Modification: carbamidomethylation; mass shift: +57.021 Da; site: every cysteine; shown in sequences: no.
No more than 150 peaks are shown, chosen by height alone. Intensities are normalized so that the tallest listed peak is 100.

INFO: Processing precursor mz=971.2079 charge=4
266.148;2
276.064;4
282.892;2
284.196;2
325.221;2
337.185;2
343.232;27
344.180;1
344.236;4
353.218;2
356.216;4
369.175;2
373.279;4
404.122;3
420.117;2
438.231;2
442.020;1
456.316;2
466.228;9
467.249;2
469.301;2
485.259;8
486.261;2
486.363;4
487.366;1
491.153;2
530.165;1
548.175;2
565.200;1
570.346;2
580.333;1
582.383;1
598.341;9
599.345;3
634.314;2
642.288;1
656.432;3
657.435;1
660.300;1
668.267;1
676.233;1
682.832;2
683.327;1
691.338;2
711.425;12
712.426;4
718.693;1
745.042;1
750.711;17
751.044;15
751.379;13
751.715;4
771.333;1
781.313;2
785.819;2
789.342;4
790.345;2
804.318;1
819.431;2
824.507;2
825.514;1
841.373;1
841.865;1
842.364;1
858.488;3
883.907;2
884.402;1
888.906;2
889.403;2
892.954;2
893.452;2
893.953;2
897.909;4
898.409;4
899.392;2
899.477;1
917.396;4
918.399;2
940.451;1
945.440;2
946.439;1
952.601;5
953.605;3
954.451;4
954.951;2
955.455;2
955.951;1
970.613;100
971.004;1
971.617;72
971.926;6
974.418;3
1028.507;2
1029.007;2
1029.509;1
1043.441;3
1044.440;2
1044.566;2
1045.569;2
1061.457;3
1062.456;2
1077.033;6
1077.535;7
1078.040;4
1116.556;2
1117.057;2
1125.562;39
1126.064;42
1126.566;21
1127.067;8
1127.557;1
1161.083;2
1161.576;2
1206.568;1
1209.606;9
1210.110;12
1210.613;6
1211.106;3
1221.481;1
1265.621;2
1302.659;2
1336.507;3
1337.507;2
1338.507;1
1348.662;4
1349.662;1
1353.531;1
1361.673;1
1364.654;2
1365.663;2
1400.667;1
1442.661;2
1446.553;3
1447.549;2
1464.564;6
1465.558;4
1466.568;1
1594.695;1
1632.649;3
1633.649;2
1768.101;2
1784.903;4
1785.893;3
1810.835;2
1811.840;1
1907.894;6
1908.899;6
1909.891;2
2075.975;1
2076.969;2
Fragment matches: 343.232 = y3 +PVK, 456.316 = y4 +I, 656.432 = y6 +SL, 858.488 = y8 +SD, 1044.566 = y9 +W, 1302.659 = y11 +EE, 1784.903 = y15, 892.954 = y15(2+), 1028.507 = y18(2+) +AAE, 1077.033 = y19(2+) +P, 1125.562 = y20(2+) +P, 750.711 = y20(3+), 1161.083 = y21(2+) +A, 1209.606 = y22(2+) +P, 284.196 = b3 +LGL, 660.300 = b6 +SCE, 789.342 = b7 +E, 917.396 = b8 +Q, 974.418 = b9 +G, 1061.457 = b10 +S, 1221.481 = b11 +C, 1336.507 = b12 +D, 1464.564 = b13 +Q, 1632.649 = b15 +PA, 325.221 = y3-18, 1116.556 = y20-18(2+), 353.218 = b4-18, 642.288 = b6-18, 771.333 = b7-18, 899.392 = b8-18, 1043.441 = b10-18, 1446.553 = b13-18, 889.403 = a8, 266.148 = internal PAP, 276.064 = internal CD, 337.185 = internal APPA, 369.175 = internal PAAE, 404.122 = internal CDQ, 420.117 = internal GSCD, 466.228 = internal PPAAE, 491.153 = internal SCDQ, 344.236 = y3 iso1, 657.435 = y6 iso1, 751.044 = y20(3+) iso1, 751.379 = y20(3+) iso2, 751.715 = y20(3+) iso3, 790.345 = b7 iso1, 893.452 = y15(2+) iso1, 893.953 = y15(2+) iso2, 918.399 = b8 iso1, 1029.007 = y18(2+) iso1, 1029.509 = y18(2+) iso2, 1044.440 = b10-18 iso1, 1045.569 = y9 iso1, 1062.456 = b10 iso1, 1077.535 = y19(2+) iso1, 1078.040 = y19(2+) iso2, 1117.057 = y20-18(2+) iso1, 1126.064 = y20(2+) iso1, 1126.566 = y20(2+) iso2, 1127.067 = y20(2+) iso3, 1161.576 = y21(2+) iso1, 1210.110 = y22(2+) iso1, 1210.613 = y22(2+) iso2, 1211.106 = y22(2+) iso3, 1337.507 = b12 iso1, 1338.507 = b12 iso2, 1447.549 = b13-18 iso1, 1465.558 = b13 iso1, 1466.568 = b13 iso2, 1633.649 = b15 iso1, 1785.893 = y15 iso1
Peptide matches:
1) LGLSCEEQGSCDQPAPPAAEPQKEEEWSDSLIPVK (strong, 90%)
Monoisotopic mass: 3880.7771 Da | Error: +6.5 ppm | Matched intensity: 51% | Backbone bonds with an ion: 20 of 34 | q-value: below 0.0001 | Source protein: Caspase-1 (casp1, A8E0J8) | Residues: 87-121

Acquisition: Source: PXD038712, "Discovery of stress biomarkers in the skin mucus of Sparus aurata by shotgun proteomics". The sample derives from Sparus aurata. Sample details: material: skin mucus; treatment: hypoxia. The protease here was trypsin. Spectra from Q Exactive.